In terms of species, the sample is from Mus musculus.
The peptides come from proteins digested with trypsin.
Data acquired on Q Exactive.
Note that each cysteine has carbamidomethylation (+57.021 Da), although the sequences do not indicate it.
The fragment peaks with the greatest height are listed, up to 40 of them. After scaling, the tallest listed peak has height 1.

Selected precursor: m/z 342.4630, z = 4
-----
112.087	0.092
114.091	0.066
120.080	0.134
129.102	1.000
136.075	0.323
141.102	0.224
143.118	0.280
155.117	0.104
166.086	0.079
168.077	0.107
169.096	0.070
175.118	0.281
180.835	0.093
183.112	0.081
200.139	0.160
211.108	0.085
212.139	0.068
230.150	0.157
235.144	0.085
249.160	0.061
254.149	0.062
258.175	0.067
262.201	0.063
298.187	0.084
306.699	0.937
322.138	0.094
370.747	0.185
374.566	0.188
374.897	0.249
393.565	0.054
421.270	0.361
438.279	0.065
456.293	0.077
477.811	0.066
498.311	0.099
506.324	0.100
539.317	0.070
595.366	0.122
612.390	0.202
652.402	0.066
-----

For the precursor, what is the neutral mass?
That works out to 1365.823 Da: (m/z − 1.00728) × 4.

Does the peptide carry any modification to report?
No.

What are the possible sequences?
NIQGITKPAIRR - very high

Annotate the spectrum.
306.699: y5++
421.270: y7++
175.118: y1
141.102: PA-CO internal
612.390: y5
370.747: y6++
200.139: a2
230.150: TK internal
595.366: y5-NH3
506.324: y9++
498.311: y4-NH3
112.087: R-NH3 immonium
211.108: b2-NH3
298.187: y5-NH3++
169.096: PA internal
212.139: TK-H2O internal
258.175: y4++
477.811: y8++
438.279: PAIR internal

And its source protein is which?
Histone H4 (H4c1, P62806), residues 26 to 37.

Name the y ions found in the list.
y1, y4, y5, y6, y7, y8 and y9.